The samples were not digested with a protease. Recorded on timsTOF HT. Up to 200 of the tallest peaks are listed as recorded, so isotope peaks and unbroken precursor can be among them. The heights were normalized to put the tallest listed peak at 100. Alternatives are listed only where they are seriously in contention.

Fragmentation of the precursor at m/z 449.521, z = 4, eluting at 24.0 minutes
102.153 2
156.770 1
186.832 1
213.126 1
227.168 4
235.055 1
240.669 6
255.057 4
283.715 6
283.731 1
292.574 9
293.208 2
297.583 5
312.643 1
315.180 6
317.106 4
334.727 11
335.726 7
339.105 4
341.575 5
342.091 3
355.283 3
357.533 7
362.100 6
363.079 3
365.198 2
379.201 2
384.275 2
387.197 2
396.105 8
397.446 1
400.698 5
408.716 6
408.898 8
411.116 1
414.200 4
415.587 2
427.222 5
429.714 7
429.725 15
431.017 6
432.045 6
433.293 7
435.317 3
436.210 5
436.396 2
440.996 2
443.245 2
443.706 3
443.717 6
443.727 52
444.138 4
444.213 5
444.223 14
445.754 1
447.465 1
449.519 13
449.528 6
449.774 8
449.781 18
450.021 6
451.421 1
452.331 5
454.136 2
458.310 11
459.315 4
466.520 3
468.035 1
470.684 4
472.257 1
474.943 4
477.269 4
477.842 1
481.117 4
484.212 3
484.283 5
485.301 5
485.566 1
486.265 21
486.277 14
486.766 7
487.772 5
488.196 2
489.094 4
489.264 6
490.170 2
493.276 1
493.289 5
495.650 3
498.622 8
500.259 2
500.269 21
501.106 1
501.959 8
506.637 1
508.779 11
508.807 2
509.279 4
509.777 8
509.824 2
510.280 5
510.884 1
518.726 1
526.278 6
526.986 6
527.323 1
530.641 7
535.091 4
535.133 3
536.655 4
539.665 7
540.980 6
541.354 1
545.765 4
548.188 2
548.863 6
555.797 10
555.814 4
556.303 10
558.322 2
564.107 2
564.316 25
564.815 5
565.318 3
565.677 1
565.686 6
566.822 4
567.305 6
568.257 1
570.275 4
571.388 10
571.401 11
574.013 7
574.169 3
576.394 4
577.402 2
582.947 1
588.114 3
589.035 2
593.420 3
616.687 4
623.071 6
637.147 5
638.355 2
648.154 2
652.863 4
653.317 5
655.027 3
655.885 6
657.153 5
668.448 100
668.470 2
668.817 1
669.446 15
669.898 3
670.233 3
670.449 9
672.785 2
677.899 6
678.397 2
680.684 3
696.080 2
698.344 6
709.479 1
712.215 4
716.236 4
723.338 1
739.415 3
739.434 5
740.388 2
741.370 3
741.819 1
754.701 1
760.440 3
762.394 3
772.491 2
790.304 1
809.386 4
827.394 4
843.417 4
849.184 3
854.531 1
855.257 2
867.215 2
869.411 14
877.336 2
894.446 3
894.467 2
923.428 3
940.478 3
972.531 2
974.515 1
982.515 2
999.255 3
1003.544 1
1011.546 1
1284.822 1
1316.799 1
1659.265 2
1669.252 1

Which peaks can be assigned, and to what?
458.310 -> y4+; 571.388 -> y5+; 668.448 -> y6+; 334.727 -> y6++; 472.257 -> b4+; 379.201 -> b6++; 443.727 -> b7++; 500.269 -> b8++; 564.316 -> b9++; 408.898 -> b10+++; 498.622 -> b12+++; 574.013 -> b14+++; 760.440 -> y13-H2O++; 869.411 -> b7-NH3+; 982.515 -> b8-NH3+; 555.797 -> b9-NH3++; 449.519 -> prec++++; 593.420 -> internal PIRLL; 449.774 -> prec++++ M+1; 450.021 -> prec++++ M+2; 459.315 -> y4+ M+1; 556.303 -> b9-NH3++ M+1; 564.815 -> b9++ M+1; 565.318 -> b9++ M+2; 669.446 -> y6+ M+1; 670.449 -> y6+ M+2

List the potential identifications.
RTVDREELKPIRLLG - 99%